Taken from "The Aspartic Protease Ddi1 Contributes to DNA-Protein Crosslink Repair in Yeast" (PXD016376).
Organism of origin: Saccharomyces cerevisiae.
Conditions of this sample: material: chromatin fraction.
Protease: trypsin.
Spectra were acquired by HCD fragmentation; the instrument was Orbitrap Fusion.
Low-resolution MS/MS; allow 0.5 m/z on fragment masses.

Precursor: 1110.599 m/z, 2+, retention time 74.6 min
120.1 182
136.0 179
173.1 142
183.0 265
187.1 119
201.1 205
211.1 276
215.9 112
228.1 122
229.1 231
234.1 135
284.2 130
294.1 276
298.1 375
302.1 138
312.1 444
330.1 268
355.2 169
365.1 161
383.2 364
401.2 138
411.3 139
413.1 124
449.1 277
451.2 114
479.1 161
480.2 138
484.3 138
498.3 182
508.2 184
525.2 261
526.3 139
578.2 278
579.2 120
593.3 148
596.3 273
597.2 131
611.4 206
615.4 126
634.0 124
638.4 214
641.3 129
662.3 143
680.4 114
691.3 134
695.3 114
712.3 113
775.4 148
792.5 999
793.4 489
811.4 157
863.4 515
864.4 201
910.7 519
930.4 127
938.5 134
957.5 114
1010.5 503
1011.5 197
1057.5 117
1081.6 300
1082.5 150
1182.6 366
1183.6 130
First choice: EVTAPLSLNITAFAPVFNTSK (99%)
Modified residues: none | Chemical formula: C102H162N24O31 | Matched intensity: 64% | Backbone bonds with an ion: 15 of 20 | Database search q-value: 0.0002 | Source protein: Phosphoribosylformylglycinamidine synthase (ADE6, P38972) | Position in protein: 833-853 | Order not fixed by the main ion series: E1-V2, S7-L8, N9-I10, N18-T19, S20-K21
Fragment annotation: imm F = 120.1 | a2 = 201.1 | b2-H2O = 211.1 | b2 = 229.1 | y2 = 234.1 | a3 = 302.1 | b3-H2O = 312.1 | b3 = 330.1 | b4-H2O = 383.2 | b4 = 401.2 | y4 = 449.1 | b5 = 498.3 | y5-H2O = 578.2 | b6-H2O = 593.3 | y5 = 596.3 | y5 isotope = 597.2 | b6 = 611.4 | b7-H2O = 680.4 | y6 = 695.3 | y7-NH3 = 775.4 | y7 = 792.5 | y7 isotope = 793.4 | b8 = 811.4 | y8 = 863.4 | y8 isotope = 864.4 | y17 2+ = 910.7 | y9 = 1010.5 | y9 isotope = 1011.5 | y10 = 1081.6 | y10 isotope = 1082.5 | y11 = 1182.6 | y11 isotope = 1183.6